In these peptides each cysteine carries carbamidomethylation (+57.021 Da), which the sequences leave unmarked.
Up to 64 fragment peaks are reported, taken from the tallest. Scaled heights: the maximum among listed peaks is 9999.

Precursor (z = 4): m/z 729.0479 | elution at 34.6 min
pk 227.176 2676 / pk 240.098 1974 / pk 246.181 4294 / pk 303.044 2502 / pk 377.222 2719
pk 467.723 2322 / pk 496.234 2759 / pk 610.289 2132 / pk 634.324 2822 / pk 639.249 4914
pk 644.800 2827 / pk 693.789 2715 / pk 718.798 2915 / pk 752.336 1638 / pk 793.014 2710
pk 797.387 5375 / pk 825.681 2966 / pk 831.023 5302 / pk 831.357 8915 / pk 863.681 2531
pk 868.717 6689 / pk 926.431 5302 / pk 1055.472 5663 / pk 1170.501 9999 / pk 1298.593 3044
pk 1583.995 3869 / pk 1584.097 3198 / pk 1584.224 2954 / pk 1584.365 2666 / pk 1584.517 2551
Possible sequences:
  LLDDRHDS[Phospho]GLDS[Phospho]MKDEEYEQMVK (confidence 0.99)
PTMs: phosphorylation on S8 and phosphorylation on S12; Formula: C114H183N31O50P2S2; Calculated mass: 2912.1647 Da; Cleavages seen: 9 of 22; Neutral mass: 2912.162 Da; Residues whose order the peaks leave open: D3-M13, E19-Q20, V22-K23
Fragment matches:
y_2	246.181
y_3	377.222
y_5	634.324
y_6	797.387
y_7	926.431
y_8	1055.472
y_9	1170.501
y_10	1298.593
b_2	227.176
b_8-98^2+	467.723
b_9-98^2+	496.234
b_11-98^2+	610.289
b_12-98^2+	693.789

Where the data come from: Sample source (organism): Homo sapiens. Experimental condition: strain: U2OS; material: cells; genotype: stable HA-RelA expression; treatment: vehicle (DMSO); dose: 0.1% DMSO; time: 120 min; medium: DMEM with 10% FBS; extract: anti-HA RelA immunoprecipitation, TiO2 phosphopeptide enrichment. Proteins were proteolysed with trypsin. Spectra were acquired by HCD fragmentation; the instrument was Q Exactive HF.